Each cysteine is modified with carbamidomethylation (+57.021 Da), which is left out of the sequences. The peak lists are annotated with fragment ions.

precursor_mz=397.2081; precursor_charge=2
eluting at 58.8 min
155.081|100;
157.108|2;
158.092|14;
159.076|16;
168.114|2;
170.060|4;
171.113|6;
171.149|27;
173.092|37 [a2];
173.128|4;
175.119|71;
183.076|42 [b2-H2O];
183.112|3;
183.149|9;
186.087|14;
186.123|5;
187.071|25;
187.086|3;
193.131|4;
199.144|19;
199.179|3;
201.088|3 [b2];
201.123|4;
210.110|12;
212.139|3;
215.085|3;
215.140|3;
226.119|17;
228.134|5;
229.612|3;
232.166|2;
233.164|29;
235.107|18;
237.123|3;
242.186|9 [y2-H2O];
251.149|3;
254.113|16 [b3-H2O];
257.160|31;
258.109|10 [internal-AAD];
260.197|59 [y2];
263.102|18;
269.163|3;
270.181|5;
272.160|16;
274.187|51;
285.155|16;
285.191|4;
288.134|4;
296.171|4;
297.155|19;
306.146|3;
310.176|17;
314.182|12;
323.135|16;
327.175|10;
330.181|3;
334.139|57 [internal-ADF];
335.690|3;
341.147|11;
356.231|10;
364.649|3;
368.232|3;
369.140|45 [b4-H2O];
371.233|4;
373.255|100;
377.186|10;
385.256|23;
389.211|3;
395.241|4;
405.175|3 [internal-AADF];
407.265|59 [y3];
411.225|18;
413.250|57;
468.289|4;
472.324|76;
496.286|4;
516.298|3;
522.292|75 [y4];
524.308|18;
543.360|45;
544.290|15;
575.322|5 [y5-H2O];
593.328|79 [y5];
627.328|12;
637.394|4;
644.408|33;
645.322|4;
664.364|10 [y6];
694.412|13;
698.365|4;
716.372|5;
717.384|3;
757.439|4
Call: EAADFIK
Posterior probability: 99%
Modifications: none
Molecular formula: C36H56N8O12
Monoisotopic mass: 792.4018 Da
Precursor mass error: -0.2 ppm
Taxon: Pseudomonas aeruginosa
Neutral mass: 792.402 Da
Another precursor seems to contribute: KGQVMTAVVVR, 3+, precursor 396.57. Ions: y1 = 175.12 | b2 = 186.12 | y2 = 274.19 | b3 = 314.18 | y3 = 373.26 | b4 = 413.25 | y4 = 472.32 | y5 = 543.36 | b5 = 544.29 | y6 = 644.41 | b7 = 716.37

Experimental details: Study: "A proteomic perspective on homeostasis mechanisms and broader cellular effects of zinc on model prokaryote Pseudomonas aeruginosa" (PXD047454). Sample: Pseudomonas aeruginosa PAO1. Proteomic study of how zinc availability affects Pseudomonas aeruginosa, comparing cultures grown in M9 minimal medium with or without 14.2 µM added Zn2+. Strain MPAO1 and a cntM knockout unable to make the zinc-complexing metabolite pseudopaline were used, with biological triplicates analysed by both DDA and DIA. Recorded for this sample: material: cells; medium: M9 minimal medium; time: 16 h (mid-log phase). Digested with trypsin. The instrument used was Q Exactive.